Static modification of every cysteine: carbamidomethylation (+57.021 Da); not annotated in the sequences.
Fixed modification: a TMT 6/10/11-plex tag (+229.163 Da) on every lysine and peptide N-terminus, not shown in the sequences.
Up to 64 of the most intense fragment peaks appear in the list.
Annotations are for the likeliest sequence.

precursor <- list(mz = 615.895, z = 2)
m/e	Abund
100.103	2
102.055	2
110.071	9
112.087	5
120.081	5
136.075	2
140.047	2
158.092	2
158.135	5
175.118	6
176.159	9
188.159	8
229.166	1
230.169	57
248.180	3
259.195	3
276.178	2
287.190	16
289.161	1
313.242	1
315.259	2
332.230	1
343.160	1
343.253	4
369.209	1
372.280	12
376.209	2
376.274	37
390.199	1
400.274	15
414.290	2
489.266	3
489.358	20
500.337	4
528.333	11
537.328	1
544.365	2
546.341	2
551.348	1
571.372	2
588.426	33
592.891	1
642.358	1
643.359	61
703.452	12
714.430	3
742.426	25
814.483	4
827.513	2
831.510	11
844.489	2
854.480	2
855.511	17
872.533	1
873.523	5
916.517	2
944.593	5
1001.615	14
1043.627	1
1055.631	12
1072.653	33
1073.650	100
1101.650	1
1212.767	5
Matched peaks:
376.274	y1
489.358	y2
588.426	y3
703.452	y4
831.510	y5
944.593	y6
287.190	b1
400.274	b2
528.333	b3
643.359	b4
742.426	b5
855.511	b6
814.483	y5-NH3
259.195	a1
372.280	a2
500.337	a3
714.430	a5
827.513	a6
343.160	internal-QDV
230.169	whole tag
Possible sequences:
1. GLQDVLK - 0.99
Calculated mass: 1229.7749 Da; Intensity explained: 56%; Protein: Uncharacterized protein (NEMVEDRAFT_v1g160314, A7RLY5); Residues: 29-35; Species: Nematostella vectensis; Neutral mass: 1229.775 Da

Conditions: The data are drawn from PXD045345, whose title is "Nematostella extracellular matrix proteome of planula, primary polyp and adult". The analysed material came from Nematostella vectensis. Experimental condition: material: decellularized mesoglea (extracellular matrix). The protease used was trypsin. Data were collected on Q Exactive.